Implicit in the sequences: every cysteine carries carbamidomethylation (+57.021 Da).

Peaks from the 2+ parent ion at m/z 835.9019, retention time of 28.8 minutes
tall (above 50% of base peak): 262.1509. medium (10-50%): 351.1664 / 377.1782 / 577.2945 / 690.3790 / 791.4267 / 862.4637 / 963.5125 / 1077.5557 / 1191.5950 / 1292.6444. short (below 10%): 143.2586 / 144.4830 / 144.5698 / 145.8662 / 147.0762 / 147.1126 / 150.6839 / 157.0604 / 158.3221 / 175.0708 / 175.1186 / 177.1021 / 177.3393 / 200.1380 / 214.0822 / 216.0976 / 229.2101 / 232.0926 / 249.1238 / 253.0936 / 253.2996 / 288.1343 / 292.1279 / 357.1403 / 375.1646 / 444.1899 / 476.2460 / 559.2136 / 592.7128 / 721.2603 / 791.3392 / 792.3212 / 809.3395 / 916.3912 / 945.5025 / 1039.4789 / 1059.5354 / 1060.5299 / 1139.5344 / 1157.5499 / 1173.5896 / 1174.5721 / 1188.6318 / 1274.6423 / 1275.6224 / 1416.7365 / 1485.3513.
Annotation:
147.0762,a2
157.0604,b2-H2O
175.0708,b2
175.1186,y1
214.0822,b3-H2O
216.0976,TN internal
232.0926,b3
249.1238,FT internal
262.1509,y2
292.1279,SGF internal
377.1782,y3
476.2460,y4
577.2945,y5
690.3790,y6
791.3392,b8-H2O
791.4267,y7
792.3212,b8-NH3
809.3395,b8
862.4637,y8
945.5025,y9-H2O
963.5125,y9
1059.5354,y10-H2O
1060.5299,y10-NH3
1077.5557,y10
1173.5896,y11-H2O
1174.5721,y11-NH3
1191.5950,y11
1274.6423,y12-H2O
1275.6224,y12-NH3
1292.6444,y12
Peptide: SSGFTNNTATITVN[Deamidated]SR - 0.99
Mods: deamidation on N14; Mass error: -0.9 ppm; Cleavages seen: 14 of 15; Protein: T9SS sorting signal type C domain-containing protein (Fjoh_0803, A5FLT3); Species: Flavobacterium johnsoniae

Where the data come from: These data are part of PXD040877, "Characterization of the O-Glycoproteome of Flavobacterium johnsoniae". Organism(s): Flavobacterium johnsoniae UW101. Sample conditions: strain: UW101; extract: SDS-PAGE gel bands, trypsin digest. Proteolytic enzyme: trypsin. MS/MS acquired on Orbitrap Fusion Lumos.